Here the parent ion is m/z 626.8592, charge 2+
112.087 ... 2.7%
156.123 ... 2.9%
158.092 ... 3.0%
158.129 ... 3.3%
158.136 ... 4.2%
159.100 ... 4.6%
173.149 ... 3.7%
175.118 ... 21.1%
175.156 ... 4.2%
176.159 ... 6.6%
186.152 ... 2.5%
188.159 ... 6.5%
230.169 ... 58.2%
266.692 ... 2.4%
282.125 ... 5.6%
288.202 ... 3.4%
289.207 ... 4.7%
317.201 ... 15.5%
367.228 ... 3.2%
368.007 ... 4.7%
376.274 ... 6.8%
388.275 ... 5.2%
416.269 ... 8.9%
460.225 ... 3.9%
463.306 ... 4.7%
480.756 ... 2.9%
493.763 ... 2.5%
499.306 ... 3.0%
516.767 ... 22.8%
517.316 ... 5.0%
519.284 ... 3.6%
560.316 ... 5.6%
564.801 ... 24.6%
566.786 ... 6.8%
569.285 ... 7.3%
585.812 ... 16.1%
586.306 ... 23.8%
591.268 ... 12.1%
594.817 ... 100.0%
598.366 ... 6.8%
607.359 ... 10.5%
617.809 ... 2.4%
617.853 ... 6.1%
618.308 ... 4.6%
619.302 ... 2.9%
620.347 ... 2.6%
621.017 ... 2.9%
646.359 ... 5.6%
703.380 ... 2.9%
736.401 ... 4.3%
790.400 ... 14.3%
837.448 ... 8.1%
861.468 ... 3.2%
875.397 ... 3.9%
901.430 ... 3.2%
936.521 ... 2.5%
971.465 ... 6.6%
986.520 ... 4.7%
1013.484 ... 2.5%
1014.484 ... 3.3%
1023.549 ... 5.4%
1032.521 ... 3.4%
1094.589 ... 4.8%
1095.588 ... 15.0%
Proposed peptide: [+229.1629]-SVTEGSSK[+229.1629]
Assignment confidence: very strong, 99%
Mods: a TMT 6/10/11-plex tag on the N-terminus and a TMT 6/10/11-plex tag on K8; Explained intensity: 27%; Cleavages seen: 7 of 7; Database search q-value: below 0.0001
Peak labels:
- y1, 376.274
- y2, 463.306
- y4, 607.359
- y5, 736.401
- y6, 837.448
- y7, 936.521
- b1, 317.201
- b2, 416.269
- b3, 517.316
- b4, 646.359
- b5, 703.380
- b3-H2O, 499.306
- a1, 289.207
- a2, 388.275
- prec-H2O(2+), 617.853
- intact tag, 230.169

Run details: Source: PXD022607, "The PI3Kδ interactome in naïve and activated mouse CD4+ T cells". The sample is from Mus musculus. The sample: material: CD4+ T cell blasts; extract: streptavidin affinity purification; mixed: p110δ-AviTag vs control pull-down, unstimulated vs TCR-stimulated. The peptides come from proteins digested with trypsin. Tandem mass spectra were obtained on Q Exactive Plus by means of HCD fragmentation.